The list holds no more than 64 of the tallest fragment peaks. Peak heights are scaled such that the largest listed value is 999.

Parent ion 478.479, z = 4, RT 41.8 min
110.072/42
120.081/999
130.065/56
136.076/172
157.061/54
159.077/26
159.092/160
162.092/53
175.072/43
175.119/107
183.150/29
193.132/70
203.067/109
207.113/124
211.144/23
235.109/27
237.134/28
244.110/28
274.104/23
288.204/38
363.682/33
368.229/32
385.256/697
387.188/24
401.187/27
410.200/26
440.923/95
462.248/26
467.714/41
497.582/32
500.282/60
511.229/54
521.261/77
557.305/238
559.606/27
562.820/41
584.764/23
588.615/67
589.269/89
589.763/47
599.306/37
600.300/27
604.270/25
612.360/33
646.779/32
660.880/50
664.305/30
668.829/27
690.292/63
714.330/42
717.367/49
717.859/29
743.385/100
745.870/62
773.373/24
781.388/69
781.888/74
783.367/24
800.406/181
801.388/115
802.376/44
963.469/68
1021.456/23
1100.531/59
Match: FSDAGPHVHYGWGDPIR
Conf.: secure
PTMs: none; Formula: C88H119N25O24; Calculated mass: 1909.8860 Da; Explained intensity: 76%; Backbone bonds with an ion: 15 of 16; From protein: Fibroblast growth factor 19 (FGF19, O95750); Precursor neutral mass: 1909.887 Da; Order not fixed by the main ion series: G5-P6
Fragment ions: 110.072 (imm. H), 120.081 (imm. F), 136.076 (imm. Y), 159.092 (imm. W), 175.072 (int(SD-CO)), 175.119 (y1), 183.150 (int(PI-CO)), 193.132 (y3^2), 203.067 (int(SD)), 207.113 (a2), 211.144 (int(PI)), 235.109 (b2), 237.134 (int(HV)), 244.110 (int(GW)), 274.104 (int(SDA)), 288.204 (y2), 363.682 (y6-NH3^2), 368.229 (y3-NH3), 385.256 (y3), 497.582 (y13^3), 500.282 (y4), 521.261 (y14^3), 557.305 (y5), 559.606 (y15^3), 584.764 (b11^2), 588.615 (y16^3), 600.300 (y10^2), 668.829 (y11^2), 743.385 (y6), 745.870 (y13^2), 781.388 (y14^2), 781.888 (y14^2 M+1), 800.406 (y7), 963.469 (y8), 1100.531 (y9)

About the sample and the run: The sample derives from Homo sapiens. These are HCD spectra.